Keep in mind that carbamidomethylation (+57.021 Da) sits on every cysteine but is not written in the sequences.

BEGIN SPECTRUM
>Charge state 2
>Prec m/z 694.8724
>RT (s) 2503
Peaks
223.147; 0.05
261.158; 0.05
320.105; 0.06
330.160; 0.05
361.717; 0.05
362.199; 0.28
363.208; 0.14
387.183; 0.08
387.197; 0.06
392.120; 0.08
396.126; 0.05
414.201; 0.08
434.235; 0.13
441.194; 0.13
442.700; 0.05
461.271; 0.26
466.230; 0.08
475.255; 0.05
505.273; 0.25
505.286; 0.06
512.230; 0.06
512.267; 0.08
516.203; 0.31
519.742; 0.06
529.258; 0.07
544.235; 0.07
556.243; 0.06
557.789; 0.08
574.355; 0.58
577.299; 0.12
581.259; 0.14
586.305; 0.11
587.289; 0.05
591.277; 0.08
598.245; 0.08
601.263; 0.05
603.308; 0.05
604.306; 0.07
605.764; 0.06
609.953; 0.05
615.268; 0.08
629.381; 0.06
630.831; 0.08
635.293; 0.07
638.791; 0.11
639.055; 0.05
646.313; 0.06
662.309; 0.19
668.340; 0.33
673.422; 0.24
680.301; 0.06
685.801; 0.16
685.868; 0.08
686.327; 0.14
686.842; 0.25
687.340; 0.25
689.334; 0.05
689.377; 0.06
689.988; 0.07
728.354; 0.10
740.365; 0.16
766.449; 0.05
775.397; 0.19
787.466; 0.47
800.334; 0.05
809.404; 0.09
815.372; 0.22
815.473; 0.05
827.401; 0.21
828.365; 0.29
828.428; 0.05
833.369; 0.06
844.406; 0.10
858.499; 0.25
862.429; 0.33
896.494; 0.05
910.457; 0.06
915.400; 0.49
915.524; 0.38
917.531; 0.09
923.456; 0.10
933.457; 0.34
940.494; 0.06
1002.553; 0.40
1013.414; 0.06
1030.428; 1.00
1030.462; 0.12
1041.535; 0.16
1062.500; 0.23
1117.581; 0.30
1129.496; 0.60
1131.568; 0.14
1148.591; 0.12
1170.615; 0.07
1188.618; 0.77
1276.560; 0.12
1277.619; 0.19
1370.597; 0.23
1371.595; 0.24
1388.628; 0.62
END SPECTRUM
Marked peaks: 261.158 -> y3 +GGK; 362.199 -> y4 +T; 461.271 -> y5 +V; 574.355 -> y6 +I; 673.422 -> y7 +V; 787.466 -> y8 +N; 858.499 -> y9 +A; 915.524 -> y10 +G; 1002.553 -> y11 +S; 1117.581 -> y12 +D; 1188.618 -> y13 +A; 387.183 -> b4; 1170.615 -> y13-H2O; 586.305 -> y13-NH3++; 910.457 -> b10-H2O; 685.868 -> precursor-H2O++
Top hit: SIADSGANVIVTGGK (99%)
Molecular formula: C58H101N17O22
Monoisotopic mass: 1387.7307 Da
Precursor error: -0.3 ppm
Intensity explained: 27%
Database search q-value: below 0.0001
Residues whose order the peaks leave open: S1-I2, G13-K15
Probable co-eluting peptide: QSLEASLAETEGR (2+, m/z 695.85): 529.258 -> b5; 662.309 -> y6; 775.397 -> y7; 862.429 -> y8; 933.457 -> y9; 1062.500 -> y10

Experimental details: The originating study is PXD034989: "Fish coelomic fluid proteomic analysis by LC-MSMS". Digest: trypsin. Instrument for these spectra: timsTOF Pro.